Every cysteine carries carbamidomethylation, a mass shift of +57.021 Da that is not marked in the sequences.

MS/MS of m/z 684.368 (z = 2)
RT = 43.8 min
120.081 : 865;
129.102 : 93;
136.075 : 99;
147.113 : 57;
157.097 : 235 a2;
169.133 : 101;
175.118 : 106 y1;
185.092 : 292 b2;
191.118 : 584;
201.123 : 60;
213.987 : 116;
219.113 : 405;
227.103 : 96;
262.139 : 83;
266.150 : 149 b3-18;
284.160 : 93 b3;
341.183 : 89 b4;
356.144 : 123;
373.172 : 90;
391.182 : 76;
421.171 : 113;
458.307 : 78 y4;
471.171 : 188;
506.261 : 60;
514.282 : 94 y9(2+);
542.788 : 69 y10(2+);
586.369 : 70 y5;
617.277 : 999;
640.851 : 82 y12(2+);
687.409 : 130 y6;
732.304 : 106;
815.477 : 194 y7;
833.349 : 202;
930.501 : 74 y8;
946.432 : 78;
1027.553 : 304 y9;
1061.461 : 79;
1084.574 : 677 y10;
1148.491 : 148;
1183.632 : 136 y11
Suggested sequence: SPVGPDQTQAVIR - firm, 99%
Modified residues: none
Chemical formula: C58H98N18O20
Share of listed intensity explained: 37%
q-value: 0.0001
Source protein: PI-PLC X domain-containing protein 2 (Plcxd2, B2RXA1)
Position in protein: 68-80
Organism: Mus musculus
Observed mass: 1366.721 Da
Order not fixed by the main ion series: A10-I12

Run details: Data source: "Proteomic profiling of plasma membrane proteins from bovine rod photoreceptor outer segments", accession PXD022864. The study covers Bos taurus and Mus musculus. Proteolysis was carried out with trypsin. Which instrument and fragmentation? Q Exactive HF and HCD.